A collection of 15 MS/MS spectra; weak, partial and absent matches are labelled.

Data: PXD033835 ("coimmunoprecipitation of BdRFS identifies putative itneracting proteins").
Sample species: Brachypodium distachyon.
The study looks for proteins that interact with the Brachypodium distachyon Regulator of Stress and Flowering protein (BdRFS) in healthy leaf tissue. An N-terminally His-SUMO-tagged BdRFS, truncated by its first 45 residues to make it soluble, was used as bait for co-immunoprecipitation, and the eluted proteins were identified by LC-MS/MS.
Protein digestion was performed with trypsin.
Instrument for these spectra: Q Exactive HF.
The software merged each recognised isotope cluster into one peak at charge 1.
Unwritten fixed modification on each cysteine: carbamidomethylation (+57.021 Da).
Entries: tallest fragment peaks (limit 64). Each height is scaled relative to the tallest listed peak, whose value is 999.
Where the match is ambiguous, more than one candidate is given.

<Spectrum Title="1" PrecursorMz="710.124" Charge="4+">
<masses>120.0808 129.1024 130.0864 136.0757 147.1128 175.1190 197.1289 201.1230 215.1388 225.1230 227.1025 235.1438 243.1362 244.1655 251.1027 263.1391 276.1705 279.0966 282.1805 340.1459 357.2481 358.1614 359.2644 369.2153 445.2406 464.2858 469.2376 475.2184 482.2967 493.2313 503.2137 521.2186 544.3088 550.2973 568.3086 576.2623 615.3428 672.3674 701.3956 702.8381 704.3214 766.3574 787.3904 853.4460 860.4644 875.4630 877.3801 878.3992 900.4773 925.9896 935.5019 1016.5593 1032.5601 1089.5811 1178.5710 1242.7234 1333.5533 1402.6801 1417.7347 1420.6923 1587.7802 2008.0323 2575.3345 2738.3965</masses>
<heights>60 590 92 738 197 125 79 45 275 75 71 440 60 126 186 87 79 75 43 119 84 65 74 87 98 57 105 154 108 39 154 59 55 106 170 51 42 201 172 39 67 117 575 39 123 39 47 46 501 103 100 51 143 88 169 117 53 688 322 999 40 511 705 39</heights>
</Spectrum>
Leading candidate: VYPENKVPSLEHDNQVKGESLDLVK
Confidence: 90%
Molecular formula: C125H201N33O42
Theoretical neutral mass: 2836.4607 Da
Species: Brachypodium distachyon
Measured neutral mass: 2836.467 Da
Ion assignments:
y1-18	129.1024
y1-17	130.0864
immonium Y	136.0757
y1	147.1128
a2	235.1438
b2	263.1391
y3	359.2644
int. PENK	469.2376
int. PENKV	568.3086
y8	860.4644
y18	2008.0323
y23	2575.3345
y24	2738.3965

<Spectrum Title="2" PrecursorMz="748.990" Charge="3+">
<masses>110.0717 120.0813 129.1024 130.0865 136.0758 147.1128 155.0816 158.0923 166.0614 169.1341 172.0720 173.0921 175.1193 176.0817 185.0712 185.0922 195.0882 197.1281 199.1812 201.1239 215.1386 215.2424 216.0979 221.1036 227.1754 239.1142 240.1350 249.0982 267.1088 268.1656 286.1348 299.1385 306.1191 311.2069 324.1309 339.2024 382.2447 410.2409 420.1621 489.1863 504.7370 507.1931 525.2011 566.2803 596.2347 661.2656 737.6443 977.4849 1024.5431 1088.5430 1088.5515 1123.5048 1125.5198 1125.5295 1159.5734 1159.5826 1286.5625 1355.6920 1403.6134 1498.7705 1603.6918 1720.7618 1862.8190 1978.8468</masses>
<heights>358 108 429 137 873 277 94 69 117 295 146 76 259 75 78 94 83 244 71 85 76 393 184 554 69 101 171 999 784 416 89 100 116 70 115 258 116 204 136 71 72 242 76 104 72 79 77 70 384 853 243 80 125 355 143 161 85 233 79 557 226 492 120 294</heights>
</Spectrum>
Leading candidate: unknown
Measured neutral mass: 2243.948 Da

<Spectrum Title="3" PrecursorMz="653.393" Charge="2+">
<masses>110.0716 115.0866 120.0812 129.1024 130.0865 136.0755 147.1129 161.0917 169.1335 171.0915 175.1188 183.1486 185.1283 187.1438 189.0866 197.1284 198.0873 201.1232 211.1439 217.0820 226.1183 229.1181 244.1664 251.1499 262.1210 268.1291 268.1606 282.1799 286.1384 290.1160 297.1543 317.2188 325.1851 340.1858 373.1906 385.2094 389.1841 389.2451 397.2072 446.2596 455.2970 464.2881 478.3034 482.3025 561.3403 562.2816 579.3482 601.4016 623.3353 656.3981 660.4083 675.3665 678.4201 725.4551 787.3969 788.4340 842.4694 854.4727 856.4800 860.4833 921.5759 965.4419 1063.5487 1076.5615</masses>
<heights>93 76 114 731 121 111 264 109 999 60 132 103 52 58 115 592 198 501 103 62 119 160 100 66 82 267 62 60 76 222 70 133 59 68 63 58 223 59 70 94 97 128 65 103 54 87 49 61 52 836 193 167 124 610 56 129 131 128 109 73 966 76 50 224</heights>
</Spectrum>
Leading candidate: TSPVPVPLATVPK
Confidence: 85%
Molecular formula: C61H104N14O17
Theoretical neutral mass: 1304.7704 Da
Species: Brachypodium distachyon
Measured neutral mass: 1304.771 Da
Ion assignments:
y1-18	129.1024
y1-17	130.0865
y1	147.1129
a2	161.0917
b2	189.0866
y2	244.1664
b3-18	268.1291
int. PLA	282.1799
b3	286.1384
b4	385.2094
int. PVPLA	478.3034
int. PVPLAT	579.3482
y7	725.4551
y9	921.5759

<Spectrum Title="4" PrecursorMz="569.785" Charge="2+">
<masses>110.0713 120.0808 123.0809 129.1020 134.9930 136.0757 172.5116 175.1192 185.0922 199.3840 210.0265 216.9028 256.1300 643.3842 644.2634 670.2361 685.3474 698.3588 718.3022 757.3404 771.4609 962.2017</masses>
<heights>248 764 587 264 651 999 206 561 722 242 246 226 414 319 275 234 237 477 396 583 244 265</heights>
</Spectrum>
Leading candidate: no confident match
Measured neutral mass: 1137.555 Da

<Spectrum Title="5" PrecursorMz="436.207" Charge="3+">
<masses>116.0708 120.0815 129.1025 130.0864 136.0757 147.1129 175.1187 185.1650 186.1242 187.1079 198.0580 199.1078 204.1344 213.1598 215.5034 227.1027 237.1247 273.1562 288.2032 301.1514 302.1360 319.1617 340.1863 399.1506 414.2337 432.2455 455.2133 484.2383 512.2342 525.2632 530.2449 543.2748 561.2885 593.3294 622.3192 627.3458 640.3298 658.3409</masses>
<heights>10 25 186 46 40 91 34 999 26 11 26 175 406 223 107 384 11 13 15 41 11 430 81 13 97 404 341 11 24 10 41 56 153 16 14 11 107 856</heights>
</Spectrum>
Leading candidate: not identified
Measured neutral mass: 1305.599 Da

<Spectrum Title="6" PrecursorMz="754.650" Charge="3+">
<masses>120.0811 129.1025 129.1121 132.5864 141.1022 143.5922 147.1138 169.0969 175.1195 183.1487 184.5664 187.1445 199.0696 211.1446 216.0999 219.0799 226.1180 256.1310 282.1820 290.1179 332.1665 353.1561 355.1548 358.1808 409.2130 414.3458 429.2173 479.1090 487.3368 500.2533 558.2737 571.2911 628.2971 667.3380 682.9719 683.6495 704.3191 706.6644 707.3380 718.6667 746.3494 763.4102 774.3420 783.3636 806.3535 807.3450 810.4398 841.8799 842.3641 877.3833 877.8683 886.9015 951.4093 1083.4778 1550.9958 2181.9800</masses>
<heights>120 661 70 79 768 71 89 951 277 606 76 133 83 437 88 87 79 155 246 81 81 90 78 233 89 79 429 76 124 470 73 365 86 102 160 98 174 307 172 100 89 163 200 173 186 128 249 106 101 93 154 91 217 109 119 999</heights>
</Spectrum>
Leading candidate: not identified
Measured neutral mass: 2260.928 Da

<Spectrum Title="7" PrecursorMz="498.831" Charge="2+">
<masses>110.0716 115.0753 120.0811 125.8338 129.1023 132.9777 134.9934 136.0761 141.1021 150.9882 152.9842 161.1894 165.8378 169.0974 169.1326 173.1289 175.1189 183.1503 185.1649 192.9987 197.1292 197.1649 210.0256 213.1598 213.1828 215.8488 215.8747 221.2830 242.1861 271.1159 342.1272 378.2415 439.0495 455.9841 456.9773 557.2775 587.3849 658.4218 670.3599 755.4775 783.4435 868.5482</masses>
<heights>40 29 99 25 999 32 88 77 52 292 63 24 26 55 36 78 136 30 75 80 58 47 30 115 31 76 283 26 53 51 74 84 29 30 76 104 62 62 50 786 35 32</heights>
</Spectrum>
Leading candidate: KLELPKLR
Confidence: 25%
Measured neutral mass: 995.647 Da
Ion assignments:
y1	175.1189
b2	242.1861
y6^2	378.2415
y6	755.4775

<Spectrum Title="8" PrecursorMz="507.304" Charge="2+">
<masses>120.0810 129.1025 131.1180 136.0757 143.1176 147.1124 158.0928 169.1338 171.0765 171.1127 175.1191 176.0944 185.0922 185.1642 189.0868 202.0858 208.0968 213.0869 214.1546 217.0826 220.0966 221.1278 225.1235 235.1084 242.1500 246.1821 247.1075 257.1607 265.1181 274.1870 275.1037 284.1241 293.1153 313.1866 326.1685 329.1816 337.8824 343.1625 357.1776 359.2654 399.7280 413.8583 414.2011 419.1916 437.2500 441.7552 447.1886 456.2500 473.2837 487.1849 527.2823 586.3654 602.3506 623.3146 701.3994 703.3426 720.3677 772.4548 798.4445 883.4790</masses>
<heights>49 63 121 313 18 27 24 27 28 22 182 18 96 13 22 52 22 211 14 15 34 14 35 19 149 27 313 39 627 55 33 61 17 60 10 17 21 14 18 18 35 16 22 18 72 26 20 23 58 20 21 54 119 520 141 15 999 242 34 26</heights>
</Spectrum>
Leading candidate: IQAVGADIVK
Confidence: 90%
Molecular formula: C45H80N12O14
Theoretical neutral mass: 1012.5917 Da
Species: Brachypodium distachyon
Measured neutral mass: 1012.593 Da
Ion assignments:
y1-18	129.1025
y1	147.1124
a2	214.1546
b2-17	225.1235
b2	242.1500
y2	246.1821
b3	313.1866
y3	359.2654
y9-18^2	441.7552
y6	602.3506
y8	772.4548

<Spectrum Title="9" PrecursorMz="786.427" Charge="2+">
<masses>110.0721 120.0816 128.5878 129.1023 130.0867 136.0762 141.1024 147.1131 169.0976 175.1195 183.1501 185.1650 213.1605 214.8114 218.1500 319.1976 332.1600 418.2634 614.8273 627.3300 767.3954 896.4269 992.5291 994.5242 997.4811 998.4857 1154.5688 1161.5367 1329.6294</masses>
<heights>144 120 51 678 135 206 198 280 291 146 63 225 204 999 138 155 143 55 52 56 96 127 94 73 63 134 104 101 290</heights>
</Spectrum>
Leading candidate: LVLDHNIADYVTAK
Confidence: 95%
Molecular formula: C71H114N18O22
Theoretical neutral mass: 1570.8355 Da
Species: Brachypodium distachyon
Measured neutral mass: 1570.839 Da
Ion assignments:
immonium H	110.0721
y1-18	129.1023
y1-17	130.0867
immonium Y	136.0762
y1	147.1131
a2	185.1650
b2	213.1605
y2	218.1500
y3	319.1976
y4	418.2634
b11^2	627.3300
y7	767.3954
y9	994.5242
b10	1154.5688

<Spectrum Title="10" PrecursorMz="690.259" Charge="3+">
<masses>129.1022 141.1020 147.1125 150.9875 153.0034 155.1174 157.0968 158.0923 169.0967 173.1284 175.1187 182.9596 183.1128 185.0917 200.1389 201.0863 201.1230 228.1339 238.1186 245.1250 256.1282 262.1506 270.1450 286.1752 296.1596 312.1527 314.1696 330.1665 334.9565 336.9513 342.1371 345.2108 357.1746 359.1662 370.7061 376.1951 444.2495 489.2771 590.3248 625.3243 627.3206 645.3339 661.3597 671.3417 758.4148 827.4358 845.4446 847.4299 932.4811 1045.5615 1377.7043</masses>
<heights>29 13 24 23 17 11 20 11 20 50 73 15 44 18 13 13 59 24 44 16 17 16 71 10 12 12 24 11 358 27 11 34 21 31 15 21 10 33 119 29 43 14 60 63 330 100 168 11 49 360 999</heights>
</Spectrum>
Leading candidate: no confident match
Measured neutral mass: 2067.755 Da

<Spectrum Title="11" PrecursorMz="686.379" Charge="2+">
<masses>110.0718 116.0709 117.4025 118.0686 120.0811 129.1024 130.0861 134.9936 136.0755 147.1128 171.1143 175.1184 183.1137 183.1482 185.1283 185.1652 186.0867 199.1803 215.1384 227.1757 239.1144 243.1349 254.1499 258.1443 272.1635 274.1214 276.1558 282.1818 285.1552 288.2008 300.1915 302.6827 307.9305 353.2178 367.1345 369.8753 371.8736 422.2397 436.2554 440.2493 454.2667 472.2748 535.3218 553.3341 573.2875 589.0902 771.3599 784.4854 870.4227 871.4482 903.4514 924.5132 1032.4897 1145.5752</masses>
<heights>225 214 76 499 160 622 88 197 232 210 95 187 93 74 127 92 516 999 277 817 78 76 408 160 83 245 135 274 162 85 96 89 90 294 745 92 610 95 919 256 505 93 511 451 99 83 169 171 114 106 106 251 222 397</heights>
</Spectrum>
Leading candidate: unassigned
Measured neutral mass: 1370.743 Da

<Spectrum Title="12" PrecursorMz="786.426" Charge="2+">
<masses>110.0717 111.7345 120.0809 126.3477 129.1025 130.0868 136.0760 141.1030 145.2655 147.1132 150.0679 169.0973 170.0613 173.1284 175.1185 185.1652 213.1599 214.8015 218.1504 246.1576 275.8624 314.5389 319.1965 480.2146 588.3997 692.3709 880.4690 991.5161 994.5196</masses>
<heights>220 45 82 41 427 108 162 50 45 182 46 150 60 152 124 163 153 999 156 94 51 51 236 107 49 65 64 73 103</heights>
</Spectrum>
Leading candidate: LVLDHNIADYVTAK
Confidence: 95%
Molecular formula: C71H114N18O22
Theoretical neutral mass: 1570.8355 Da
Species: Brachypodium distachyon
Measured neutral mass: 1570.837 Da
Ion assignments:
immonium H	110.0717
y1-18	129.1025
y1-17	130.0868
immonium Y	136.0760
y1	147.1132
a2	185.1652
b2	213.1599
y2	218.1504
y3	319.1965
b6	692.3709
y8	880.4690
b9	991.5161
y9	994.5196

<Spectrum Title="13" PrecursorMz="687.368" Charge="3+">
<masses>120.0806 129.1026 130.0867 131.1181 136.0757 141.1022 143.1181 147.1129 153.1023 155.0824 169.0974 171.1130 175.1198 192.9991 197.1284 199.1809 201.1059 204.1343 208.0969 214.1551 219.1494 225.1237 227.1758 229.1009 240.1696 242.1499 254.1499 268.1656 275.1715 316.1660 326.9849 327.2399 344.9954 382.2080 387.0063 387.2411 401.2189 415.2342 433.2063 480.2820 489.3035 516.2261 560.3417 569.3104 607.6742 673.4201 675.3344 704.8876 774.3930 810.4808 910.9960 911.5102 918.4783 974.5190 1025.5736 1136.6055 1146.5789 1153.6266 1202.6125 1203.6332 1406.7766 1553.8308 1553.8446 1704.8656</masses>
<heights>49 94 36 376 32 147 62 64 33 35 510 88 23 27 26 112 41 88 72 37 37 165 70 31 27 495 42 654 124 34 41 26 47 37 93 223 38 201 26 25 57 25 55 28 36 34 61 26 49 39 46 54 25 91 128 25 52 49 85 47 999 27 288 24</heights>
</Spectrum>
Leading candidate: none found
Measured neutral mass: 2059.082 Da

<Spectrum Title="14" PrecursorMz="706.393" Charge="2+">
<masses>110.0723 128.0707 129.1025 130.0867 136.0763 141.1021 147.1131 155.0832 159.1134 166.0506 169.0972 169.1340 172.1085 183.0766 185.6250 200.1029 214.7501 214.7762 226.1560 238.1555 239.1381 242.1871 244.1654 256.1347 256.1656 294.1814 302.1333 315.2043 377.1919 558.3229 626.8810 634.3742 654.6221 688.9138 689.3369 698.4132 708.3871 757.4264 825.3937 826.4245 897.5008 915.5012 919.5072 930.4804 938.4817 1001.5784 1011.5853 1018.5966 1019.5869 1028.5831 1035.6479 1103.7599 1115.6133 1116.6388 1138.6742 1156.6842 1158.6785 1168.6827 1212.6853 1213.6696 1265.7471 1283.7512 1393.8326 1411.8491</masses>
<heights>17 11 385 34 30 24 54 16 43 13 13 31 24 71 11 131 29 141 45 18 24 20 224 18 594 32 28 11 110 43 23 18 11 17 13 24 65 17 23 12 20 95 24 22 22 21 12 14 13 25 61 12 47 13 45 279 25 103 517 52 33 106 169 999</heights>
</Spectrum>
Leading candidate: AQPPVSSVEELKK
Confidence: 80%
Measured neutral mass: 1410.771 Da
Ion assignments:
y1-18	129.1025
y1-17	130.0867
y1	147.1131
a2	172.1085
b2-17	183.0766
b2	200.1029
y10^2	558.3229
y8	919.5072
y9	1018.5966
y10	1115.6133
y11	1212.6853

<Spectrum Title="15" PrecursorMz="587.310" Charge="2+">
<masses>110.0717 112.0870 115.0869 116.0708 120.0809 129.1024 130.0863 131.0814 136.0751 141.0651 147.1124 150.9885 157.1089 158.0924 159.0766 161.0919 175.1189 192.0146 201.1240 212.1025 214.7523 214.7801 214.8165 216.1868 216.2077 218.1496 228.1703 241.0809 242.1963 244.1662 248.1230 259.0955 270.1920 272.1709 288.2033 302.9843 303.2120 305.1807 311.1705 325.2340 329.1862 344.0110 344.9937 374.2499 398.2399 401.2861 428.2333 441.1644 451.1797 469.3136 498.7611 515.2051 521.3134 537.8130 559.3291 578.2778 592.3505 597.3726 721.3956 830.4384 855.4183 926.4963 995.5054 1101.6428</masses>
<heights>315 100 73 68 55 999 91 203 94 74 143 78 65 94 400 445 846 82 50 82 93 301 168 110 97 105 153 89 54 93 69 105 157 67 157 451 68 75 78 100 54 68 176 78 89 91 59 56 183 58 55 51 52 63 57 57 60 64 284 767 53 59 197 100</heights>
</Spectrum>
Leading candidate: VKQLQEEASAA
Confidence: 90%
Molecular formula: C49H84N14O19
Theoretical neutral mass: 1172.6037 Da
Species: Brachypodium distachyon
Measured neutral mass: 1172.605 Da
Ion assignments:
y2	161.0919
b2	228.1703
y3	248.1230
b7^2	428.2333
b4	469.3136
b5	597.3726
b8	926.4963
b9-18	995.5054